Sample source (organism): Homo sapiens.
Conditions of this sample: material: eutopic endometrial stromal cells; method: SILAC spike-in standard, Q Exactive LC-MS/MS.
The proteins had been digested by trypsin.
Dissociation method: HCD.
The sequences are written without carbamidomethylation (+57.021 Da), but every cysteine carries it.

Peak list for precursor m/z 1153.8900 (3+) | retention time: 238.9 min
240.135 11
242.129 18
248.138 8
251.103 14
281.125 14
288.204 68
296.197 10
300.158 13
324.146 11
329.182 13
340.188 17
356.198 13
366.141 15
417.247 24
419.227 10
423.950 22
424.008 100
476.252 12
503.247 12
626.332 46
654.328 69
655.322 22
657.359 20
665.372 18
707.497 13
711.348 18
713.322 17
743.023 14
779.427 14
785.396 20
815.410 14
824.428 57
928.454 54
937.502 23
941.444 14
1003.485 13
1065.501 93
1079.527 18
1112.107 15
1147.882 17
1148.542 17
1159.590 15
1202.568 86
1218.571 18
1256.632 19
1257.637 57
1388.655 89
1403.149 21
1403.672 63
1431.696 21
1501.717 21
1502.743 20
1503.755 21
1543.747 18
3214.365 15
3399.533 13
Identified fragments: y2 = 288.204, internal ITN = 329.182, internal PIE = 340.188, b3-18 = 356.198, y3 = 417.247, b4 = 503.247, b11-17^2+ = 654.328, b12-18^2+ = 711.348, y12^2+ = 815.410, y7 = 928.454, y8 = 1065.501, prec-18^3+ = 1147.882, y9 = 1202.568, y10 = 1388.655, y11 = 1501.717
Peptide call: YPIEHGIITNWDDM(+15.99)EKIWHHSFYNELR (confidence 90%)
PTMs: oxidation on M14 | Elemental formula: C159H223N41O45S | Calculated mass: 3458.6142 Da | Precursor mass error: +9.8 ppm | Bond coverage: 9 of 26 | Neutral mass: 3458.648 Da | Residues whose order the peaks leave open: Y1-E4, H5-E15, S21-N24, L26-R27